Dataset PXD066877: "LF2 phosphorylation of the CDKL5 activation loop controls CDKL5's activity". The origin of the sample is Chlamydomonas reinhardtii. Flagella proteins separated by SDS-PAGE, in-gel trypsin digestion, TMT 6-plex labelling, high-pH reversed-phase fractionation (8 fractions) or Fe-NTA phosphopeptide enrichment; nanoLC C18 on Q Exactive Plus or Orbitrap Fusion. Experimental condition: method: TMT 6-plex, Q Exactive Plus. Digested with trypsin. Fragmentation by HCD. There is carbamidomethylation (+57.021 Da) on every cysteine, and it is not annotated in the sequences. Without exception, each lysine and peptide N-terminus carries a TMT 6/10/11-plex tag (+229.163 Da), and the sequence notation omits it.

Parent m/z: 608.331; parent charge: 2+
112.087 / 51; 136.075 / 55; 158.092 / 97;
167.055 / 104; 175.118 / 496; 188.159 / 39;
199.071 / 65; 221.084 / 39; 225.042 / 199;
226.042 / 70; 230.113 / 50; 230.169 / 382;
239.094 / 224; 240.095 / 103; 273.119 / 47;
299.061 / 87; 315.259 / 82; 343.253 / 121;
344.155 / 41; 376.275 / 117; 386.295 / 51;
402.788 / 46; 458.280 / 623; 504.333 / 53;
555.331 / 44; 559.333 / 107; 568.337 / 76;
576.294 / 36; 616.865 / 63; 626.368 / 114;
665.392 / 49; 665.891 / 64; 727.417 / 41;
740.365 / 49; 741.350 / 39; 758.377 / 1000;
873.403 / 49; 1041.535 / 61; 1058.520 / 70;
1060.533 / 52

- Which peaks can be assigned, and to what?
  y1 (175.118) | y7 (758.377) | y8 (873.403) | b1 (343.253) | b2 (458.280) | b3 (555.331) | b4 (626.368) | b5 (727.417) | b8 (1041.535) | y1-NH3 (158.092) | y2-NH3 (273.119) | y3-NH3 (344.155) | y7-H2O (740.365) | y7-NH3 (741.350) | a1 (315.259) | internal TQ (230.113) | imm(R-NH3) (112.087) | cleaved tag (230.169)

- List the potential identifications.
  LDPATQADR, probability 0.99

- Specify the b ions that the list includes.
  b1, b2, b3, b4, b5 and b8.

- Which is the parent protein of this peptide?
  Uncharacterized protein (CHLRE_14g612250v5, A0A2K3CXB9), residues 73 to 81.

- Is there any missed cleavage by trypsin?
  None present.

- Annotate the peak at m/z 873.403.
  The signal at m/z 873.403 is annotated y8: the last 8 residues (DPATQADR), charge 1+.